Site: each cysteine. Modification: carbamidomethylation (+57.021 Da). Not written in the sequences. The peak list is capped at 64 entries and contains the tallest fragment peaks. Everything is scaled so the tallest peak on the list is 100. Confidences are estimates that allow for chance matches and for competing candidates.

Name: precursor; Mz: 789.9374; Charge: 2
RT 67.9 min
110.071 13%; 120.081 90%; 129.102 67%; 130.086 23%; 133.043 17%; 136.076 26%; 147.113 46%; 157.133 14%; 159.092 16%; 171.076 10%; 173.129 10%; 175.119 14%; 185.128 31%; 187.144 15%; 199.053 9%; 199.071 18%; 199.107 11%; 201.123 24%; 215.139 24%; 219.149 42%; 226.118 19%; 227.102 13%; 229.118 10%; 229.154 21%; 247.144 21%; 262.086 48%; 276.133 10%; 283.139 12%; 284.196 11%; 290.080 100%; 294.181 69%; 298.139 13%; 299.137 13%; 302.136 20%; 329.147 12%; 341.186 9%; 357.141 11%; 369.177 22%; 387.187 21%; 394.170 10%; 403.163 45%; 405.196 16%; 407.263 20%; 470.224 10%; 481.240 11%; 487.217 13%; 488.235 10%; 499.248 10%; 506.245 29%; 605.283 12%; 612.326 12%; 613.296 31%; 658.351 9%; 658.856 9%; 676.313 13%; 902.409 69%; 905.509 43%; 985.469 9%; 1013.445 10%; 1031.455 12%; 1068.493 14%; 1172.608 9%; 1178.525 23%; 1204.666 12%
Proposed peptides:
1. VFQGNKPSNSIIFK - fairly high
Mods: none
Elemental formula: C73H115N19O20
Calculated mass: 1577.8566 Da
Intensity explained: 34%
Backbone bonds with an ion: 6 of 13
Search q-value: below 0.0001
Source protein: Glucose-6-phosphate isomerase (gpia, A0A8M1PDD1)
Precursor neutral mass: 1577.860 Da
Order not fixed by the main ion series: V1-F2, G4-K6, P7-I11
Matched peaks: [(120.081, "Imm-F"), (129.102, "y1-H2O"), (130.086, "y1-NH3"), (147.113, "y1"), (219.149, "a2"), (247.144, "b2"), (294.181, "y2"), (299.137, "internal PSN"), (407.263, "y3"), (499.248, "internal PSNSI"), (658.351, "y12-NH3++"), (658.856, "y12-NH3++ M+1"), (905.509, "y8"), (1172.608, "b11"), (1204.666, "y11")]

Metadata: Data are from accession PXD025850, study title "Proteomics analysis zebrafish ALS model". Sample origin: Danio rerio. Proteomics of 6 day old zebrafish larvae comparing a stable C9orf72 knockdown line (C9-miR, synthetic miRNA) with wild-type siblings. The study asks how reduced C9orf72 function alters the larval proteome in an ALS/FTD model. Experimental condition: material: whole larvae; time: 6 days post fertilization. Protease for the digest: trypsin. Acquisition instrument: Q Exactive.